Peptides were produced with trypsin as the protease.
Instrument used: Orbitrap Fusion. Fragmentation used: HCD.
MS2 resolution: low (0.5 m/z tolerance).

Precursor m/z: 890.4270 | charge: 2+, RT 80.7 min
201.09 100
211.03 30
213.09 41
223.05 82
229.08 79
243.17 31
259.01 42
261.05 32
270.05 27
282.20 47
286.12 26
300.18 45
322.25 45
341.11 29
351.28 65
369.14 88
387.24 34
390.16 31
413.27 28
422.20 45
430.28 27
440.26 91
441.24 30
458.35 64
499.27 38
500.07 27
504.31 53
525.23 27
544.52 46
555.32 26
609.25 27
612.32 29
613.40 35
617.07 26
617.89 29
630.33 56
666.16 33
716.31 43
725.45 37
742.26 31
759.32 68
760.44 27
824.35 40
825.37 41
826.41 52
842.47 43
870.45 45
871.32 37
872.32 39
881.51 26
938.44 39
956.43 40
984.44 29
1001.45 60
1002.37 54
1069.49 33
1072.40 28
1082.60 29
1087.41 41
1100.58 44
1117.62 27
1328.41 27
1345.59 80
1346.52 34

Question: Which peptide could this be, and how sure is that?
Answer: {"EVASAPSTVNMEELVGF": "99%"}

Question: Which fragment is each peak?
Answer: a2 at 201.09 | b2-H2O at 211.03 | y2 at 223.05 | b2 at 229.08 | b3-H2O at 282.20 | b3 at 300.18 | y3 at 322.25 | b4-H2O at 369.14 | b4 at 387.24 | a5 at 430.28 | b5-H2O at 440.26 | b5-H2O M+1 at 441.24 | b5 at 458.35 | b6 at 555.32 | y7 at 824.35 | b9 at 842.47 | p-H2O++ at 881.51 | y8 at 938.44 | b10 at 956.43 | b11 at 1087.41 | b13-NH3 at 1328.41 | b13 at 1345.59 | b13 M+1 at 1346.52

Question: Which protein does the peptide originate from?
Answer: SOUL heme-binding family protein (HBP5, F4K452), residues 51 to 67 (other genes whose proteins hold it: 2).